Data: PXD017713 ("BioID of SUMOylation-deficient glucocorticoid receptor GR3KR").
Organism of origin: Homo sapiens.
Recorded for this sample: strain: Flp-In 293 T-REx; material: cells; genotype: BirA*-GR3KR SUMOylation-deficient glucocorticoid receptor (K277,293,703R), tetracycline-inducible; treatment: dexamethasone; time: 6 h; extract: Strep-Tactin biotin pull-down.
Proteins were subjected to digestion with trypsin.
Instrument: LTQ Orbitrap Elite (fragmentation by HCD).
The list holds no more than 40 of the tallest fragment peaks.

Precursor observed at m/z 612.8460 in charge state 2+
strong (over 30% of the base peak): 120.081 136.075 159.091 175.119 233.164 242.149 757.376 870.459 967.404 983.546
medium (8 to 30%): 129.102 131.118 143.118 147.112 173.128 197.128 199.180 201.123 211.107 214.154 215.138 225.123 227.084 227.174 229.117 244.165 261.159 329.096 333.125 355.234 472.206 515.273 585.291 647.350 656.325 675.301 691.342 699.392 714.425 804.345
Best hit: LQILTALC(cam)HR
ID confidence: 99%
Molecular formula: C53H93N17O14S | Error: -2.8 ppm | Cleavages seen: 7 of 9 | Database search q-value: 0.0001 | From protein: Tyrosine-protein kinase BAZ1B (BAZ1B, Q9UIG0) | Position in protein: 746-755 | Neutral mass: 1223.677 Da
Identified fragments: [(175.12, "y_1"), (472.21, "y_3"), (585.29, "y_4"), (656.33, "y_5"), (757.38, "y_6"), (870.46, "y_7"), (983.55, "y_8"), (242.15, "b_2"), (355.23, "b_3"), (225.12, "b_2-NH3"), (214.15, "a_2")]